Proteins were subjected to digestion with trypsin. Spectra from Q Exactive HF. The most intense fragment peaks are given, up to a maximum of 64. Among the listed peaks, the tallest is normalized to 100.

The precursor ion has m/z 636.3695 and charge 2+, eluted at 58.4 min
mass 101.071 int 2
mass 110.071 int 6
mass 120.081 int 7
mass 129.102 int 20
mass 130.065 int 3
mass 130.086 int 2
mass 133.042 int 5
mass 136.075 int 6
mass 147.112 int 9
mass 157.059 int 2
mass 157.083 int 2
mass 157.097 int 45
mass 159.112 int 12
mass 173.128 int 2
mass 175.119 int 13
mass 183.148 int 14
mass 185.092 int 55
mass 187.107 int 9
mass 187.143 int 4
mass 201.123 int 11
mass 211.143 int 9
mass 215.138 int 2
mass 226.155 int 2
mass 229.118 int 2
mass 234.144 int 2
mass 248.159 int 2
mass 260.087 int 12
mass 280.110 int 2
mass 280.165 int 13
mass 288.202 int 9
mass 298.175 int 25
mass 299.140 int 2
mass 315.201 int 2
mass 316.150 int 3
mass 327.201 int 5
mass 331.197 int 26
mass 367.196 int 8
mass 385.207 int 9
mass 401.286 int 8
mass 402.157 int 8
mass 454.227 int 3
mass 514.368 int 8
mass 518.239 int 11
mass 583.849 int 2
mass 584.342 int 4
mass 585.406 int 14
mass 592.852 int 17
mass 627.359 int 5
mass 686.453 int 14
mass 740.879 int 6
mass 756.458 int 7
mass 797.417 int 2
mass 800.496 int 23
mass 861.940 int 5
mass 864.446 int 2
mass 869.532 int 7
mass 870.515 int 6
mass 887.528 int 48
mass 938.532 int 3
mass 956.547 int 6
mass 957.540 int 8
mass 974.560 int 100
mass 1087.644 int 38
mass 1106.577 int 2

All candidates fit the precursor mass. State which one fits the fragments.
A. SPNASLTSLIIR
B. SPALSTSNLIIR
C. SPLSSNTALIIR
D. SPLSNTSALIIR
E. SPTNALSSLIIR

Option C.

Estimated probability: 99%
Ion assignments: a2 at 157.097, int. LS-CO at 173.128, y1 at 175.119, int. PL-CO at 183.148, b2 at 185.092, int. LS at 201.123, int. PL at 211.143, b3-H2O at 280.165, y2 at 288.202, b3 at 298.175, b4-H2O at 367.196, b4 at 385.207, y3 at 401.286, b5-H2O at 454.227, y4 at 514.368, y11-H2O²⁺ at 583.849, y11-NH3²⁺ at 584.342, y5 at 585.406, y11²⁺ at 592.852, parent-H2O²⁺ at 627.359, y6 at 686.453, y7 at 800.496, y8 at 887.528, y9-H2O at 956.547, y9-NH3 at 957.540, y9 at 974.560, y10 at 1087.644